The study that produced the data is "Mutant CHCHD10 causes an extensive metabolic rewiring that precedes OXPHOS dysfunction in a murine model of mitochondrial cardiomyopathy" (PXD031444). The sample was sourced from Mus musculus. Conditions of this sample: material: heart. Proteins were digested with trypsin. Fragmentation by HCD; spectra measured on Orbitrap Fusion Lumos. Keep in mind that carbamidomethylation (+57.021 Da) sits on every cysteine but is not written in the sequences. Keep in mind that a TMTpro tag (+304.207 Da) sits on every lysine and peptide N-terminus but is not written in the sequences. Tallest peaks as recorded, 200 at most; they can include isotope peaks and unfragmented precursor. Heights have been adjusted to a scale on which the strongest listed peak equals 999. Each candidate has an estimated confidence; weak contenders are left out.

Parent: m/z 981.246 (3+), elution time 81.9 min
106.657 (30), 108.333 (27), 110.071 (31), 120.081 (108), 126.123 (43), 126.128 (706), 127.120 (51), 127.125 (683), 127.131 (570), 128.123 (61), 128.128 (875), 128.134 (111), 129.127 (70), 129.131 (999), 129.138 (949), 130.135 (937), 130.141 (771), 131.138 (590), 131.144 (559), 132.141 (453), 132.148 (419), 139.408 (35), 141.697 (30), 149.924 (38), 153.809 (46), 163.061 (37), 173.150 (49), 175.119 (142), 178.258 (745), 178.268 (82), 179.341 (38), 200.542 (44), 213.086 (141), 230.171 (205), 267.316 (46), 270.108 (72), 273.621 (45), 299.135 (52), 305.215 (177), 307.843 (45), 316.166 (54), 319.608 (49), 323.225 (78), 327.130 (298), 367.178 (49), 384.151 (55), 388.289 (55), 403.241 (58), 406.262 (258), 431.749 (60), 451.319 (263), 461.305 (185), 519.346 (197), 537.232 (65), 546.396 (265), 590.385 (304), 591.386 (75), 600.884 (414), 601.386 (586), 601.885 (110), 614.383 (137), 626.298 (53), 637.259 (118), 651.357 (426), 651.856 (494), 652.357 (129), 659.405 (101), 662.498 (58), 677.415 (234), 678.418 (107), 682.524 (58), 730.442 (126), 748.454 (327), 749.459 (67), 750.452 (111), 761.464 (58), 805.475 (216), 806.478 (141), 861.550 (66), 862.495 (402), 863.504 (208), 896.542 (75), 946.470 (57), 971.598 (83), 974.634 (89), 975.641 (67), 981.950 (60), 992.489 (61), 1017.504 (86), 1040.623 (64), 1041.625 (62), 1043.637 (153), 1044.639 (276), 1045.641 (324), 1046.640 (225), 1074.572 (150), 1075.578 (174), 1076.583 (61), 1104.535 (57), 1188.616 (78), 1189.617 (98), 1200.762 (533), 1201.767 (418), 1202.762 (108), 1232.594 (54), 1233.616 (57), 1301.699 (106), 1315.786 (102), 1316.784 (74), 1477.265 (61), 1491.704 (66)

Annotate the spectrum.
126.123,tag reporter
126.128,tag reporter
127.120,tag reporter
127.125,tag reporter
127.131,tag reporter
128.123,tag reporter
128.128,tag reporter
128.134,tag reporter
129.127,tag reporter
129.131,tag reporter
129.138,tag reporter
130.135,tag reporter
130.141,tag reporter
131.138,tag reporter
131.144,tag reporter
132.141,tag reporter
132.148,tag reporter
270.108,int. GPD
305.215,tag ion
327.130,int. PDN
384.151,int. GPDN
406.262,b1
451.319,y1
519.346,b2
590.385,b3
591.386,b3 M+1
600.884,y5(2+)
601.386,y5(2+) M+1
601.885,y5(2+) M+2
614.383,y2
659.405,b4-18
677.415,b4
678.418,b4 M+1
730.442,b5-18
748.454,b5
749.459,b5 M+1
805.475,b6
806.478,b6 M+1
862.495,b7
863.504,b7 M+1
1040.623,y13(2+)
1074.572,b9
1075.578,b9 M+1
1076.583,b9 M+2
1188.616,b10
1189.617,b10 M+1
1200.762,y5
1201.767,y5 M+1
1202.762,y5 M+2
1301.699,b11
1315.786,y6
1316.784,y6 M+1

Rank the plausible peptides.
TLASAGGPDNLVLLDPGKYK (0.99)

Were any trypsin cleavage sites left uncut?
1 altogether: after K18.

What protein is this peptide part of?
Alpha-adducin (Add1, Q9QYC0), residues 331 to 350.

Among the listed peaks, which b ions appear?
b1, b2, b3, b4, b5, b6, b7, b9, b10 and b11.

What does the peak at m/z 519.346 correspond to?
m/z 519.346 is b2: the first 2 residues (TL), charge 1+.